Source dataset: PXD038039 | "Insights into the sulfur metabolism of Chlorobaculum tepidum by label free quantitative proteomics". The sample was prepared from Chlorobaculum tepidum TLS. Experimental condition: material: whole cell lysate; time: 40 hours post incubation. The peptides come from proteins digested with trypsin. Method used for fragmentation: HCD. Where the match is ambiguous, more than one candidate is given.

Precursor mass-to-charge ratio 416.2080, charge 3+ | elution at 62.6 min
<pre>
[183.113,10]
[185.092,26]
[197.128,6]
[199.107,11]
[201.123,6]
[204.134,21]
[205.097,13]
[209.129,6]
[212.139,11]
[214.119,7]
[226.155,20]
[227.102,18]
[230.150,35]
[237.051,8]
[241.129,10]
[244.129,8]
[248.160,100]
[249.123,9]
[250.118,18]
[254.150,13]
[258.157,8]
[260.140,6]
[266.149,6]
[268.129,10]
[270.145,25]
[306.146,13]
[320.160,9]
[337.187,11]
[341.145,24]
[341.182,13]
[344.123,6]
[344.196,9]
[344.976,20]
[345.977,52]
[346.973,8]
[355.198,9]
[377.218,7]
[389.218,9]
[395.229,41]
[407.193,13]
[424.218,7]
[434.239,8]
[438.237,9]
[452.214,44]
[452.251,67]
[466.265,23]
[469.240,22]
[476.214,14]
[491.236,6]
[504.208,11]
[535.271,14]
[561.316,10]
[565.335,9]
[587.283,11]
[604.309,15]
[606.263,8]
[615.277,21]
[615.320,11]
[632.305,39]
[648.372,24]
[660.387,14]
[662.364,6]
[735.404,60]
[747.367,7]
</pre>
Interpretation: KPENYYGFTK, high, 99%
Calculated monoisotopic mass: 1245.6030 Da; Precursor error: -0.7 ppm; Bonds covered: 7 of 9; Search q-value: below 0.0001; Protein: UDP-glucose 4-epimerase (galE, Q8KGE4); Species: Chlorobaculum tepidum
Assignments:
ion	m/z
int PE-CO	199.107
int GF	205.097
b2-NH3	209.129
b2	226.155
int PE	227.102
y2-H2O	230.150
y2	248.160
int FT	249.123
int GFT	306.146
b3-H2O	337.187
int PEN	341.145
b3	355.198
y3-H2O	377.218
y3	395.229
y4-H2O	434.239
b4-NH3	452.214
y4	452.251
b4	469.240
int PENY	504.208
a5	604.309
b5-NH3	615.277
b5	632.305